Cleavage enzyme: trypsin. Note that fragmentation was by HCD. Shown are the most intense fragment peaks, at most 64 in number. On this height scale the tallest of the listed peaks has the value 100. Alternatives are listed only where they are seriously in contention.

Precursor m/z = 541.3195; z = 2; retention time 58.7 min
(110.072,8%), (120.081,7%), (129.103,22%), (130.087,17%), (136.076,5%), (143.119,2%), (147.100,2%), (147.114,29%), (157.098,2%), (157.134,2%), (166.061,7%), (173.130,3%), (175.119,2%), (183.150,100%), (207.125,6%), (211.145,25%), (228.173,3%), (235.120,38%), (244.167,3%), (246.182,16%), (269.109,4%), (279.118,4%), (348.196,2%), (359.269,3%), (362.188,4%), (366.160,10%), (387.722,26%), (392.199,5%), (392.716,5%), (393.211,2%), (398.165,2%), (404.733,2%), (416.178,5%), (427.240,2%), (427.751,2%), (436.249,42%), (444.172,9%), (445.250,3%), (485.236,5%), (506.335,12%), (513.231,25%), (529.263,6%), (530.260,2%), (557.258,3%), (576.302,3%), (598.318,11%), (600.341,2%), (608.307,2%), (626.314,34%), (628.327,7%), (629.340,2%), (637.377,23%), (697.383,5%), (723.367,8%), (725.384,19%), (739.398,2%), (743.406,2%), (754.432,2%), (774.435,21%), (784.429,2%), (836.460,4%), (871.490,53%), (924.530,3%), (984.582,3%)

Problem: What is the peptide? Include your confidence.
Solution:
1) PLPHMFIVK (99%)

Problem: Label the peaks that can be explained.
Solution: y1 = 147.114; y2 = 246.182; y3 = 359.269; y4 = 506.335; y5 = 637.377; y6 = 774.435; y6++ = 387.722; y7 = 871.490; y7++ = 436.249; y8 = 984.582; b2 = 211.145; b5 = 576.302; b6 = 723.367; b6++ = 362.188; b7 = 836.460; y1-H2O = 129.103; y1-NH3 = 130.087; y2-H2O = 228.173; a2 = 183.150; internal-PH-CO = 207.125; internal-PH = 235.120; internal-HM = 269.109; internal-MF = 279.118; internal-PHM = 366.160; internal-MFI = 392.199; internal-HMF = 416.178; internal-PHMF = 513.231; internal-HMFI = 529.263; internal-PHMFI = 626.314; internal-PHMFIV = 725.384; immonium H = 110.072; immonium F = 120.081

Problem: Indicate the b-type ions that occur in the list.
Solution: b2, b5, b6 and b7.

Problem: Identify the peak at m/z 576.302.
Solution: m/z 576.302 is identified as b5, representing the first 5 residues (PLPHM), charge 1+.